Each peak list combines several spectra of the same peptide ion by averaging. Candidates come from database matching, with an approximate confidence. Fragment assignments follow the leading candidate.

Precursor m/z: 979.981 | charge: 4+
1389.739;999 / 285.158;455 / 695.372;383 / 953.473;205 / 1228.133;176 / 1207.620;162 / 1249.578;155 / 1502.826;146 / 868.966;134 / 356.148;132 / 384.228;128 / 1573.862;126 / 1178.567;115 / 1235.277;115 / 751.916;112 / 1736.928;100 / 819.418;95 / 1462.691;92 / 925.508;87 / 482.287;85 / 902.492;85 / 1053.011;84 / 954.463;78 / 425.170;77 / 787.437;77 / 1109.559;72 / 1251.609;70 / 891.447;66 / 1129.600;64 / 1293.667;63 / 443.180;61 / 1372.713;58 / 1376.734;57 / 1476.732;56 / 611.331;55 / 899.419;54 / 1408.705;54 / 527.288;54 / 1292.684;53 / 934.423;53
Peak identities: y4 = 482.287 | y5 +E = 611.331 | y7 +YK = 902.492 | y10 +YNL = 1292.684 | y11 +P = 1389.739 | y11^2+ = 695.372 | y12 +L = 1502.826 | y12^2+ = 751.916 | y13 +A = 1573.862 | y13^2+ = 787.437 | y14 +Y = 1736.928 | y14^2+ = 868.966 | y15^2+ +L = 925.508 | y20^2+ = 1228.133 | y24^2+ = 1476.732 | y29^3+ = 1178.567 | y31^3+ +AV = 1235.277 | b3 +NVA = 285.158 | b4 +V = 384.228 | b13 = 1462.691 | y11-17 = 1372.713 | int(PEE) = 356.148 | int(PEES) = 443.180 | y10 isotope = 1293.667
Potential peptides: {"NVAVFDTAFHQTMPEESYLYALPYNLYKEHGIR": 0.99}
Elemental formula: C181H262N44O52S | Theoretical neutral mass: 3915.8930 Da | Source protein: Acetate kinase (ackA, P0A6A3) | Position in protein: 145-177 | Protein's organism: Escherichia coli | Residues whose order the peaks leave open: N1-V2, F5-F9, H10-M13, P14-Y18, Y24-L26, Y27-K28, H30-R33

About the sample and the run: organism=Escherichia coli. The technique used to fragment the peptides was HCD.